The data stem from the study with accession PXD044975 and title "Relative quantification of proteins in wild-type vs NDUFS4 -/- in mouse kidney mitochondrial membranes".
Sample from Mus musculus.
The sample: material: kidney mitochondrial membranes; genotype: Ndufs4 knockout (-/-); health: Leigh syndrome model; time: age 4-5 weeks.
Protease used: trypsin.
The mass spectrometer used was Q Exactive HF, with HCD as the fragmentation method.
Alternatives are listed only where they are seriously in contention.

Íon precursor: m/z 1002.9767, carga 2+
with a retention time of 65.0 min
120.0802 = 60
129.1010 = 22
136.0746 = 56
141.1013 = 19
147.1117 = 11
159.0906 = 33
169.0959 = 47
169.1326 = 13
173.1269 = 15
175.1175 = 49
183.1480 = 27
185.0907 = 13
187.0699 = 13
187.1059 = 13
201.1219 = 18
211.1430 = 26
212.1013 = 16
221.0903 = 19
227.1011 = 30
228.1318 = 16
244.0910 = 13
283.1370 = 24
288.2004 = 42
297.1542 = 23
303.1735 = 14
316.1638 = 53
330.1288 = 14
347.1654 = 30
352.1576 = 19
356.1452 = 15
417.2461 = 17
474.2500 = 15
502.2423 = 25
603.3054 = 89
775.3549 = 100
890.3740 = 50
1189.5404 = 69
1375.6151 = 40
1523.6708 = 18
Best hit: LSNPAFWWIDGN[Deamidated]GEELR, almost certain
Theoretical neutral mass: 2003.9377 Da
Precursor error: +0.6 ppm
Explained intensity: 67%
Cleavages seen: 9 of 16
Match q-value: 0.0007
Protein's organism: Mus musculus
Residues whose order the peaks leave open: L1-S2, N3-F6, W8-I9, G11-N12, G13-E14
Identified fragments:
120.0802 → imm(F)
141.1013 → internal PA-CO
159.0906 → imm(W)
169.0959 → internal PA
173.1269 → a2
175.1175 → y1
187.0699 → internal GE
201.1219 → b2
212.1013 → internal NP
283.1370 → internal NPA
288.2004 → y2
297.1542 → b3-H2O
316.1638 → internal PAF
417.2461 → y3
502.2423 → internal PAFW
603.3054 → y5
775.3549 → y7
890.3740 → y8
1189.5404 → y10
1375.6151 → y11